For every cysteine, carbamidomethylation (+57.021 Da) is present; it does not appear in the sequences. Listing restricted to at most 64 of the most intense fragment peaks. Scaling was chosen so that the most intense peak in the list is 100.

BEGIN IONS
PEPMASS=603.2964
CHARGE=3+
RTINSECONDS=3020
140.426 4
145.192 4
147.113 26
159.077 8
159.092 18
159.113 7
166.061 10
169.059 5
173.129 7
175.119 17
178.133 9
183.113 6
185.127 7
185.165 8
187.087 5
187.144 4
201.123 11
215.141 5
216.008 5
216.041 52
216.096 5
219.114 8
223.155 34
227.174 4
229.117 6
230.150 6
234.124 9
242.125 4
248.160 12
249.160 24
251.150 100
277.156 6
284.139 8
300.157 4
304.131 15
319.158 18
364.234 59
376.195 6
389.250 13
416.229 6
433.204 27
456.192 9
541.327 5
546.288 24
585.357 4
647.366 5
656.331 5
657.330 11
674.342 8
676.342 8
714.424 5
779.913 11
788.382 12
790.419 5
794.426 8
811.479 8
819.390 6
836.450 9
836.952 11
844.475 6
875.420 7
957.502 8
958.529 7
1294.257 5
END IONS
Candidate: LHIPWGDNSNQLNGDK 0.99
Modifications: none; Monoisotopic mass: 1806.8649 Da; Precursor error: +1.4 ppm; Explained intensity: 45%; Backbone bonds with an ion: 10 of 15; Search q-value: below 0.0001; Neutral mass: 1806.867 Da
Peak annotations:
| m/z | ion |
|---|---|
| 147.113 | y1 |
| 159.092 | W immonium |
| 223.155 | a2 |
| 251.150 | b2 |
| 284.139 | internal PW |
| 319.158 | y3 |
| 364.234 | b3 |
| 433.204 | y4 |
| 546.288 | y5 |
| 647.366 | b5 |
| 656.331 | y6-H2O |
| 674.342 | y6 |
| 788.382 | y7 |
| 875.420 | y8 |

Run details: The sample analysed here came from Bos taurus. Sample details: material: anterior pituitary; time: 21 weeks of age. Digestion protease: trypsin. Acquisition details: instrument Q Exactive HF, fragmentation HCD.